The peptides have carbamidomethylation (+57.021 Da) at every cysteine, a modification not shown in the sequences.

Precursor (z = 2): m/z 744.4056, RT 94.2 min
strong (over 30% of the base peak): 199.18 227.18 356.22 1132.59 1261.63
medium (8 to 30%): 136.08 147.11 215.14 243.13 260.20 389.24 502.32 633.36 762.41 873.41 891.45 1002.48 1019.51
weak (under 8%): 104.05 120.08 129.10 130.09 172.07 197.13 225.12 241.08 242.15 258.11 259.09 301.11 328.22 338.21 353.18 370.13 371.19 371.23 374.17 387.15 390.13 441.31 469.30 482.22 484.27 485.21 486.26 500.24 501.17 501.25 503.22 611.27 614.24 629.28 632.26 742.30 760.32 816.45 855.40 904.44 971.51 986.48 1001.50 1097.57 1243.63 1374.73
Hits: {"LLELQEEMLELK": 0.99}
Mods: none; Monoisotopic mass: 1486.7953 Da; Precursor mass error: +0.9 ppm; Bonds covered: 11 of 11; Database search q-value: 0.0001; Protein: Ankyrin repeat protein 1 (GL50803_0017551, A8BPT2); Stretches of unproven order: none
Peak annotations: 199.18 = a(2); 227.18 = b(2); 356.22 = b(3); 1261.63 = y(10); 1132.59 = y(9); 891.45 = y(7); 1019.51 = y(8); 243.13 = int. LE; 1002.48 = y(8)-NH3; 260.20 = y(2); 215.14 = int. LE-CO; 762.41 = y(6); 633.36 = y(5); 147.11 = y(1); 502.32 = y(4); 389.24 = y(3); 353.18 = int. ELQ-H2O; 371.23 = y(3)-H2O; 225.12 = int. LE-H2O; 242.15 = int. LQ; 129.10 = y(1)-H2O; 1001.50 = y(8)-H2O; 1243.63 = y(10)-H2O; 130.09 = y(1)-NH3; 501.25 = y(8)-H2O++; 469.30 = b(4); 371.19 = int. ELQ; 503.22 = int. EEML; 374.17 = int. EML; 258.11 = int. QE; 390.13 = int. EEM; 484.27 = int. LELQ; 1374.73 = y(11); 104.05 = Imm-M; 387.15 = int. QEE; 338.21 = b(3)-H2O; 986.48 = b(8); 259.09 = int. EE; 241.08 = int. EE-H2O; 441.31 = a(4); 328.22 = a(3); 500.24 = int. ELQE

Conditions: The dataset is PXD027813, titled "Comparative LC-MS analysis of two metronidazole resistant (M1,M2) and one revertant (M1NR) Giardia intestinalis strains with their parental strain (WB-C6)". The sample under study is from Giardia lamblia ATCC 50803. Trophozoites grown to 80% confluence in TYI-S-33, PBS-washed pellets lysed in octyl glucopyranoside/6 M urea, reduced, alkylated, on-filter trypsin digest; label-free 150 min C18 reversed-phase gradient on Q Exactive Plus Orbitrap. Experimental condition: material: trophozoite cells; medium: TYI-S-33; strain: WB-C6; genotype: parental, metronidazole sensitive. Digested with trypsin. Mass spectrometer Q Exactive Plus, fragmentation HCD.